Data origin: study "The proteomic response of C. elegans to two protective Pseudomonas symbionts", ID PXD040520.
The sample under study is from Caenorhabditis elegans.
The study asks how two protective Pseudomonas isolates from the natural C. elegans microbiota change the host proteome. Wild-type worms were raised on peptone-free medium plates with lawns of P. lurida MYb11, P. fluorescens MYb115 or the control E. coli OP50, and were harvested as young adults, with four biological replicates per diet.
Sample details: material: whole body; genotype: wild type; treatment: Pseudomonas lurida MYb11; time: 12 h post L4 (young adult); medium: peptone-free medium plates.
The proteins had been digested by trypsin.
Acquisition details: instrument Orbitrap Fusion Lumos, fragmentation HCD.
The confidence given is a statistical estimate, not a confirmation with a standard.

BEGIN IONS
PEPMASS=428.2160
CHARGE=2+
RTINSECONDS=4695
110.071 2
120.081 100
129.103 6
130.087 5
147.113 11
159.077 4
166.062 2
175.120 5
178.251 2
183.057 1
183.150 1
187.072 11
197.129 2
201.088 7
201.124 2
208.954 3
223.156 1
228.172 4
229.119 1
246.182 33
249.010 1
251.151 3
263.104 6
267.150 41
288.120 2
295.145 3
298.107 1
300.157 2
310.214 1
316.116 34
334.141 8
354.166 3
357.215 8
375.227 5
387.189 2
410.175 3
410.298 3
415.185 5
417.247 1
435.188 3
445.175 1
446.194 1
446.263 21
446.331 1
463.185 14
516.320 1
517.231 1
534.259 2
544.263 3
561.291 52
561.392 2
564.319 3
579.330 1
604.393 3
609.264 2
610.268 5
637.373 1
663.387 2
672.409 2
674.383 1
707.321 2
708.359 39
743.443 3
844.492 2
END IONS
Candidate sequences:
1. FFDAEVK: 99%
Mods: none
Formula: C41H58N8O12
Calculated monoisotopic mass: 854.4174 Da
Bonds covered: 6 of 6
Order not fixed by the main ion series: none
Peak labels:
m/z 120.081: immonium F
m/z 129.103: y_1-H2O
m/z 130.087: y_1-NH3
m/z 147.113: y_1
m/z 159.077: int. DA-CO
m/z 187.072: int. DA
m/z 201.088: int. AE
m/z 201.124: int. EV-CO
m/z 228.172: y_2-H2O
m/z 229.119: int. EV
m/z 246.182: y_2
m/z 263.104: int. FD
m/z 267.150: a_2
m/z 295.145: b_2
m/z 298.107: int. DAE-H2O
m/z 300.157: int. AEV
m/z 316.116: int. DAE
m/z 334.141: int. FDA
m/z 357.215: y_3-H2O
m/z 375.227: y_3
m/z 410.175: b_3
m/z 415.185: int. DAEV
m/z 446.263: y_4
m/z 463.185: int. FDAE
m/z 544.263: y_5-NH3
m/z 561.291: y_5
m/z 708.359: y_6